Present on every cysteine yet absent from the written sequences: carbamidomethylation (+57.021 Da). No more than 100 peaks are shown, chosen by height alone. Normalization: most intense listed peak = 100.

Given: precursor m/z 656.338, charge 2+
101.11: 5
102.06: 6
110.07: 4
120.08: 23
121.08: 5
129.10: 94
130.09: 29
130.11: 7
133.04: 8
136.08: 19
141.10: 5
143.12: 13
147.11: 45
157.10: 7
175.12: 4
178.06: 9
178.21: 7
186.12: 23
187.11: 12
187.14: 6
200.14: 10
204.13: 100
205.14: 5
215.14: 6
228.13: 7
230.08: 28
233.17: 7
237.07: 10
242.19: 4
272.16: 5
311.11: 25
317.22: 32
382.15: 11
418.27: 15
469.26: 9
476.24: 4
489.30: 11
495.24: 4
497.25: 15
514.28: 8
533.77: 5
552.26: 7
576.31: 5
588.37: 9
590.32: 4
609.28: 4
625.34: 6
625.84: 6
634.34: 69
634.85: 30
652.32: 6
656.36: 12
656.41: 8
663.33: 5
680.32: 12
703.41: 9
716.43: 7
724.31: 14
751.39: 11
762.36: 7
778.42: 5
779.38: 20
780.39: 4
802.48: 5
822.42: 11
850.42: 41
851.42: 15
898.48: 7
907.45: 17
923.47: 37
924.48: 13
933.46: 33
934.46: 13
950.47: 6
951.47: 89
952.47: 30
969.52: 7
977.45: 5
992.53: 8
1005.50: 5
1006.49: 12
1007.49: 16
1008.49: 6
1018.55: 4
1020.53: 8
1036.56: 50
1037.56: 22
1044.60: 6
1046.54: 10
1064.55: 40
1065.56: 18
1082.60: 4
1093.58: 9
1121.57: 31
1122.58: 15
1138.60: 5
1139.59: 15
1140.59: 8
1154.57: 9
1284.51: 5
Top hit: no reliable match
Precursor neutral mass: 1310.661 Da

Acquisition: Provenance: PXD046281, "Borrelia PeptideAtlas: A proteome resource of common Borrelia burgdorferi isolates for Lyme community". Taxon: Borreliella burgdorferi. The sample: run type: fraction series; strain: B31-5A4; extract: total proteome, high pH reversed-phase fractionation; fraction: fraction 8.